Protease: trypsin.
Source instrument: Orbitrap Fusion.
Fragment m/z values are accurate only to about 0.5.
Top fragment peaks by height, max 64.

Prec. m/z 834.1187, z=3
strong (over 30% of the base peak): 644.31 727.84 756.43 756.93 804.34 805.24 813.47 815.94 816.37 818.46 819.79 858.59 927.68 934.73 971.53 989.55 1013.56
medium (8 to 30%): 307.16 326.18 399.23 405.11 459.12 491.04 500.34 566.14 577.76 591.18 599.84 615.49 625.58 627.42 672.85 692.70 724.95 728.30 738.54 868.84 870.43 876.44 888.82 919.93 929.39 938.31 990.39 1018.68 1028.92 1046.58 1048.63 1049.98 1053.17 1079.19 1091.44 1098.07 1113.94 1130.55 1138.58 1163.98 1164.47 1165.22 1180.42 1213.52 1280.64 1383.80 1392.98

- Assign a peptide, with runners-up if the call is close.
  1. SFAVADATLLGAPVESLTLNQQVR (very strong)

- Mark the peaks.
  405.11: b4+
591.18: b6+
644.31: y5+
692.70: y12++
727.84: y13++
756.43: y14++
858.59: y7+
876.44: b9+
919.93: y17++ or b19-H2O++
971.53: y8+
989.55: b10+
990.39: b10+ iso1
1046.58: b11+
1048.63: y20++
1049.98: b21++
1098.07: y21++
1113.94: b22++
1383.80: y12+

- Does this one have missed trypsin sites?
  None present.